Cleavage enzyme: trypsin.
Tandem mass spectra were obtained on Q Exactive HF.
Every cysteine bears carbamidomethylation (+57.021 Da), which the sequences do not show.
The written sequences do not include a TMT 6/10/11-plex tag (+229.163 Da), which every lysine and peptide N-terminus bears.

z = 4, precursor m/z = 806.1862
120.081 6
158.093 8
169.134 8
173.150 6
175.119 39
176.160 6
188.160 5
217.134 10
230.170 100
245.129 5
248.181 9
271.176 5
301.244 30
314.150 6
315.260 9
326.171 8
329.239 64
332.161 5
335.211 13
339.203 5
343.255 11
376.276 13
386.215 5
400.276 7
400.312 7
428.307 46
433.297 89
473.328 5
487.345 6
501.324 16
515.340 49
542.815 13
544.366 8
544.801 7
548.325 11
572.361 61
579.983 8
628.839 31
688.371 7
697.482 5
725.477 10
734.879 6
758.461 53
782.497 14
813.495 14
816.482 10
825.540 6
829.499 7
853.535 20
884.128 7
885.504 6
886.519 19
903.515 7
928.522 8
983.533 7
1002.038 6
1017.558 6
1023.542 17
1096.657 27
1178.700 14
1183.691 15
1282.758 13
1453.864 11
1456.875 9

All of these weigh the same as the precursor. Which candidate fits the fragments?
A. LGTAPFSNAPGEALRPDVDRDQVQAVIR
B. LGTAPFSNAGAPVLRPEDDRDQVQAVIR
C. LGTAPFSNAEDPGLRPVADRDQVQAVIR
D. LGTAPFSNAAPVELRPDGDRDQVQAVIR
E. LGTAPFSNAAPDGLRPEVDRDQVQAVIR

D, which is LGTAPFSNAAPVELRPDGDRDQVQAVIR.

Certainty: 0.99
Fragment assignments:
* 230.170 = whole tag
* 572.361 = b4
* 175.119 = y1
* 628.839 = y11^2+
* 1023.542 = y18-NH3^2+
* 501.324 = b3
* 813.495 = y7
* 542.815 = y9^2+
* 343.255 = b1
* 816.482 = b6
* 315.260 = a1
* 158.093 = y1-NH3
* 579.983 = y15^3+
* 544.366 = a4
* 326.171 = int PVE
* 928.522 = y8
* 688.371 = y18^3+
* 903.515 = b7
* 884.128 = y24^3+
* 400.276 = b2
* 983.533 = b17^2+
* 314.150 = int PFS-H2O
* 120.081 = imm(F)
* 885.504 = b7-H2O
* 1017.558 = b8
* 734.879 = y13^2+
* 473.328 = a3
* 332.161 = int PFS
* 339.203 = int AAPV
* 271.176 = y2-NH3
Probably co-isolated: VVSPLGAPLDGK/2 at m/z 806.00, with y1 376.276, b2 428.307, y2 433.297, b3 515.340, y3 548.325, b5 725.477, y5 758.461, b6 782.497, y6 829.499, b7 853.535, y7 886.519, y9 1096.657, b10 1178.700, y10 1183.691, y11 1282.758